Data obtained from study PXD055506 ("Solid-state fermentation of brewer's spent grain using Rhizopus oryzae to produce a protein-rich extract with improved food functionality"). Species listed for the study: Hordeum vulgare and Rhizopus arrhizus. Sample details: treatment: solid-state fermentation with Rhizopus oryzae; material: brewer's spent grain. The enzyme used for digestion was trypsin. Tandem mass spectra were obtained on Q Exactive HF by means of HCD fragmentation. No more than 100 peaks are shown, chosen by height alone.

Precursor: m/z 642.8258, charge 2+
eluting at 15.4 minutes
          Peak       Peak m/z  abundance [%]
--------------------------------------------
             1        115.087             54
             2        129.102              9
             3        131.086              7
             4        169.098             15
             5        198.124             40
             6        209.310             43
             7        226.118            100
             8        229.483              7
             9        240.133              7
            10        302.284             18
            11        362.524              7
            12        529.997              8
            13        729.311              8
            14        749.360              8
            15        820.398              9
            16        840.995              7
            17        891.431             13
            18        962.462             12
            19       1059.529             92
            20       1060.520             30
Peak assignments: y1-H2O 129.10; internal-PA 169.10; a2 198.12; b2 226.12; internal-PAA 240.13; y7 749.36; y8 820.40; y9 891.43; y10 962.46; y11 1059.53
Best hit: PQPAAASDESIAK (confidence 90%)
Modified residues: none | Mass error: +1.0 ppm | Intensity explained: 62% | Backbone bonds with an ion: 5 of 12 | Protein match: Uncharacterized protein (G6F51_001621, A0A9P6YLP1) | Protein positions: 52-64 | Organism: Rhizopus oryzae